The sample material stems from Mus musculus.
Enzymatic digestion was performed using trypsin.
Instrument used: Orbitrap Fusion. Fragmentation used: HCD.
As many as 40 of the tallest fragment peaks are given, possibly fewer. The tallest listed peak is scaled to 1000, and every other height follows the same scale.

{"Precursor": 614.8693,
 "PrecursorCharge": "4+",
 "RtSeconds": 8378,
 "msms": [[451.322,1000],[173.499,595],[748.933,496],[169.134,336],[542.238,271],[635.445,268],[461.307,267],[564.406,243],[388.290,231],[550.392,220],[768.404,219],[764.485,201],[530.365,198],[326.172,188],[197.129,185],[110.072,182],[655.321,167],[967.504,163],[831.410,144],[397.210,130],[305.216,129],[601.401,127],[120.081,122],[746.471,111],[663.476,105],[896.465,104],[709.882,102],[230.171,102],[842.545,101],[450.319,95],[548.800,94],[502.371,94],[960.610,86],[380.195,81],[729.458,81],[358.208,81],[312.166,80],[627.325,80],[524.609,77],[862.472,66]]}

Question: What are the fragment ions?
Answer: 110.072 is immonium H, 120.081 is immonium F, 169.134 is internal PV-CO, 197.129 is internal PV, 305.216 is whole tag, 326.172 is internal PVE, 380.195 is internal EHI, 397.210 is internal PVEA, 451.322 is y1, 502.371 is internal PK[TMTpro]-CO, 530.365 is internal PK[TMTpro], 542.238 is b4, 564.406 is y2, 601.401 is internal APK[TMTpro], 627.325 is a5, 635.445 is y3, 655.321 is b5, 729.458 is internal QAPK[TMTpro], 746.471 is y4-H2O, 748.933 is b10++, 764.485 is y4, 768.404 is b6, 896.465 is b7, 960.610 is y6, 967.504 is b8

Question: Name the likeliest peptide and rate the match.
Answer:
1. FQEHIIQAPK[TMTpro]PVEAIK[TMTpro]: almost certain

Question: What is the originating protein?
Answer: Cysteine and histidine-rich domain-containing protein 1 (Chordc1, Q9D1P4), residues 92 to 107.

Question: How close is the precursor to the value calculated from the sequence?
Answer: Against the calculated m/z of 614.8685, the error is +1.3 ppm.

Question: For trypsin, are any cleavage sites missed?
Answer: Count: 0.

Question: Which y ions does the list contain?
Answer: y1, y2, y3, y4 and y6.